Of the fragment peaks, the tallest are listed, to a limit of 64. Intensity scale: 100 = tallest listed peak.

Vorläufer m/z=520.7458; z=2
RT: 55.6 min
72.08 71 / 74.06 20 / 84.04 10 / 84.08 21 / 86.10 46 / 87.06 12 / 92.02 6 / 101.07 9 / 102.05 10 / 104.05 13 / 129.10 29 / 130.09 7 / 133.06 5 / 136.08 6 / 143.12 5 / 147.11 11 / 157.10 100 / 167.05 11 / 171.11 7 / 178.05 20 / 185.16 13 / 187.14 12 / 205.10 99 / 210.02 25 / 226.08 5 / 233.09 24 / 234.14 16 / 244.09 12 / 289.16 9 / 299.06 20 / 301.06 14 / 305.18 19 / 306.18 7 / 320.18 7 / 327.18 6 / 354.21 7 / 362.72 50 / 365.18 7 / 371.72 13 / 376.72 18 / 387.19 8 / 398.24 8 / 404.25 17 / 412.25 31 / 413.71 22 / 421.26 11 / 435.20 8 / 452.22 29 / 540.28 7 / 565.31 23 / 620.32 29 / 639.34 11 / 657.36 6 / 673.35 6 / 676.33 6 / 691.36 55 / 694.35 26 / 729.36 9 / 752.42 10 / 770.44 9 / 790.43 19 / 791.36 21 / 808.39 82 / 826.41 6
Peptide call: TMNEIYRN (firm)
Mods: none
Calculated mass: 1039.4757 Da
Mass error: +1.3 ppm
Matched intensity: 36%
Bond coverage: 6 of 7
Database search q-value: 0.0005
Specificity: one end was not made by the enzyme
Order not fixed by the main ion series: T1-M2
Assignments:
- a1, 74.06
- immonium E-H2O, 84.04
- immonium L/I, 86.10
- immonium N, 87.06
- immonium E, 102.05
- immonium M, 104.05
- y1, 133.06
- immonium Y, 136.08
- a2, 205.10
- b2, 233.09
- y2, 289.16
- y3-NH3, 435.20
- y3, 452.22
- y4, 565.31
- y5-H2O, 676.33
- y5, 694.35
- y6-NH3, 791.36
- y6, 808.39

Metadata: The study's record names Homo sapiens and Mus musculus. The digest was prepared with trypsin. The data come from Q Exactive.